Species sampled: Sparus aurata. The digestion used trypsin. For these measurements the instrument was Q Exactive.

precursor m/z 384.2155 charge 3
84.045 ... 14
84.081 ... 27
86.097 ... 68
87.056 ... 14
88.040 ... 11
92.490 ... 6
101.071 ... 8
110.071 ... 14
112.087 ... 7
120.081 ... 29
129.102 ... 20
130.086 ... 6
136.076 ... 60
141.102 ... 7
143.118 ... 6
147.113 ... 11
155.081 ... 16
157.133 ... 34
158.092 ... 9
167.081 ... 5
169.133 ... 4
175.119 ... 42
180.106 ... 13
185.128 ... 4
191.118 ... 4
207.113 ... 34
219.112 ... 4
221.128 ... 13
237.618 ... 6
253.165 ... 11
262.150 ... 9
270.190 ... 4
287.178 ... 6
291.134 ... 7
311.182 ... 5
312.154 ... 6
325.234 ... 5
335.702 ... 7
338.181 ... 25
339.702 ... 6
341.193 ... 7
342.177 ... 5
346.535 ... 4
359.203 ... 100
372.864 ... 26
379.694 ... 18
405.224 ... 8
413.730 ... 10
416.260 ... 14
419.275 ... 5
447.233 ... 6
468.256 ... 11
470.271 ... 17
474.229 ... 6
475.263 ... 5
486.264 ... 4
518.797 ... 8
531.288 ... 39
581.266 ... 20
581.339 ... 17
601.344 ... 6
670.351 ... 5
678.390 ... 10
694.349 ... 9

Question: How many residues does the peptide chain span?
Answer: The peptide is 10 residues long.

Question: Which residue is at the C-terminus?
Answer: That is arginine (R).

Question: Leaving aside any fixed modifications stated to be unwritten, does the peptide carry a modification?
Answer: Negative.

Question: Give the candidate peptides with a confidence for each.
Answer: NPLRPVDPSR
Est. probability: 0.99

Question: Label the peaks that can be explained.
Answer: 86.097 [imm L/I] | 87.056 [a1] | 88.040 [imm D] | 112.087 [imm R-NH3] | 158.092 [y1-NH3] | 175.119 [y1] | 180.106 [y3^2] | 237.618 [y4^2] | 262.150 [y2] | 312.154 [int PVD] | 341.193 [y3-H2O] | 342.177 [y3-NH3] | 359.203 [y3] | 413.730 [y7^2] | 468.256 [int RPVD] | 470.271 [y8^2] | 474.229 [y4] | 518.797 [y9^2] | 670.351 [y6] | 678.390 [int PLRPVD]

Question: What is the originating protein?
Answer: Eukaryotic translation initiation factor 4 gamma, 1a (EIF4G1, A0A671UT41), residues 785 to 794.